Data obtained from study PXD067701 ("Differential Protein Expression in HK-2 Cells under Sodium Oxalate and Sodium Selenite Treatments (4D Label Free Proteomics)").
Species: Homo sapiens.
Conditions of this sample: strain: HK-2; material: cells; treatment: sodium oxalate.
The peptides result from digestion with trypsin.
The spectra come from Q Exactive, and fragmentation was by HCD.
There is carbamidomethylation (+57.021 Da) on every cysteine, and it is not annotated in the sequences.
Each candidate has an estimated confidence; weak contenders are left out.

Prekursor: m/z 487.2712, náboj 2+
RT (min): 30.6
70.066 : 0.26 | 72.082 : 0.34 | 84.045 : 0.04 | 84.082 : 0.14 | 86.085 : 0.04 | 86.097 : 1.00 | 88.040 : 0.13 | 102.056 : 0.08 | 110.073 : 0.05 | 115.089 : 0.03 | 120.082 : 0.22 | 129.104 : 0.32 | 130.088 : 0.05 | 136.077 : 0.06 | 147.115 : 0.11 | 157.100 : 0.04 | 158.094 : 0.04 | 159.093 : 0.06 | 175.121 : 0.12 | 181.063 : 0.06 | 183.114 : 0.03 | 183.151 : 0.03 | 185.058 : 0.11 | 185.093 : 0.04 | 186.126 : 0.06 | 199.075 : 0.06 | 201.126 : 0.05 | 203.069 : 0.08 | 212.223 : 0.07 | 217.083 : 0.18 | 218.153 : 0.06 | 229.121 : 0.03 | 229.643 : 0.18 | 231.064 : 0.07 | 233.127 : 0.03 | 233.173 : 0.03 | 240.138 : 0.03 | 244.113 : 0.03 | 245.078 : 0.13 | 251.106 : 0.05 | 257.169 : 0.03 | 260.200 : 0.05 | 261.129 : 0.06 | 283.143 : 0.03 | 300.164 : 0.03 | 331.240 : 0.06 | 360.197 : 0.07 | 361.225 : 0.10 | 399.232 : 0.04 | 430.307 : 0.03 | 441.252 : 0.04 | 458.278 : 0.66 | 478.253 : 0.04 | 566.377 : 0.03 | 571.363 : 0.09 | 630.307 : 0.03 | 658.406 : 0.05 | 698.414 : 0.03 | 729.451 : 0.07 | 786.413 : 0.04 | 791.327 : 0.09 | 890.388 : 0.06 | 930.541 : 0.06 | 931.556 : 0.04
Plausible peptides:
* DEADLVLAK	0.85
* another sequence or form	0.15
Calculated mass: 972.5128 Da
Error: +15.5 ppm
Intensity explained: 46%
Cleavages seen: 6 of 8
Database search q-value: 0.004
Observed mass: 972.528 Da
Termini: one end was not made by the enzyme
Order not shown by the fragments: D1-E2, D4-L5
Explained peaks:
* 86.097 = imm. L/I
* 72.082 = imm. V
* 129.104 = y1-H2O
* 217.083 = a2
* 84.082 = imm. K-NH3
* 88.040 = a1
* 245.078 = b2
* 147.115 = y1
* 102.056 = imm. E
* 729.451 = y7
* 331.240 = y3
* 218.153 = y2
* 130.088 = y1-NH3
* 658.406 = y6
* 201.126 = y2-NH3
* 478.253 = prec-H2O++
* 399.232 = internal-ADLV
* 84.045 = imm. E-H2O
* 430.307 = y4